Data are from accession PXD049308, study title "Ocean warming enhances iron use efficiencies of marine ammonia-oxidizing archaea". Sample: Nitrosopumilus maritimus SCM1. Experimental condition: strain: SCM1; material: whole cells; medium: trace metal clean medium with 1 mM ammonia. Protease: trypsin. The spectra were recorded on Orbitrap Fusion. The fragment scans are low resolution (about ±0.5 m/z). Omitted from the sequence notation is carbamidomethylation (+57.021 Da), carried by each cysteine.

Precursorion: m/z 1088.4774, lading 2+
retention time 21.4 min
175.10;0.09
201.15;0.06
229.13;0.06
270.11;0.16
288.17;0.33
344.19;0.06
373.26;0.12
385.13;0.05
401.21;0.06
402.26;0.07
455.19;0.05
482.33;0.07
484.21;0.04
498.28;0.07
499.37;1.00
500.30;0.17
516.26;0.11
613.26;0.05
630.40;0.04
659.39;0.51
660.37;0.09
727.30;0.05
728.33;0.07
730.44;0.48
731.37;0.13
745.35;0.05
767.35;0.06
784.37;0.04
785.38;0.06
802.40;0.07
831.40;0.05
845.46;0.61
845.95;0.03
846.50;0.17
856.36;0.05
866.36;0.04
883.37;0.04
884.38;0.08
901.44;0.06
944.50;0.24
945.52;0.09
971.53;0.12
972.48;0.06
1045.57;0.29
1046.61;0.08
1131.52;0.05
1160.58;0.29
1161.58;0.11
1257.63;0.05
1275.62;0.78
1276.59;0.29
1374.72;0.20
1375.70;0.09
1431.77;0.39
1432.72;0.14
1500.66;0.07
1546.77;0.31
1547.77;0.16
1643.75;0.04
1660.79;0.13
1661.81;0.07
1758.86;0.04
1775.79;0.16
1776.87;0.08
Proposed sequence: ATDLDNDGVDDTVDACPNLR, 98%
Formula: C86H138N26O38S | Precursor error: +0.8 ppm | Share of listed intensity explained: 91% | Protein: AAA ATPase containing von Willebrand factor type A (VWA) domain (Nmar_1528, A9A4X0) | Protein positions: 9-28 | Observed mass: 2174.940 Da | Order taken from the database: A1-L4, N18-L19
Fragment assignments: 175.10 y1, 270.11 b3-H2O, 288.17 b3 or y2, 373.26 a4, 401.21 b4, 402.26 y3, 482.33 y4-NH3, 498.28 b5-H2O, 499.37 y4, 500.30 y4 iso1, 516.26 b5, 613.26 b6-NH3, 630.40 b6, 659.39 y5, 660.37 y5 iso1, 727.30 b7-H2O, 728.33 b7-NH3, 730.44 y6, 731.37 y6 iso1, 745.35 b7, 784.37 b8-H2O, 785.38 b8-NH3, 802.40 b8, 845.46 y7, 883.37 b9-H2O, 884.38 b9-NH3, 901.44 b9, 944.50 y8, 945.52 y8 iso1, 1045.57 y9, 1046.61 y9 iso1, 1131.52 b11, 1160.58 y10, 1161.58 y10 iso1, 1257.63 y11-H2O, 1275.62 y11, 1276.59 y11 iso1, 1374.72 y12, 1375.70 y12 iso1, 1431.77 y13, 1432.72 y13 iso1, 1500.66 b15-NH3, 1546.77 y14, 1547.77 y14 iso1, 1643.75 y15-NH3, 1660.79 y15, 1661.81 y15 iso1, 1758.86 y16-NH3, 1775.79 y16, 1776.87 y16 iso1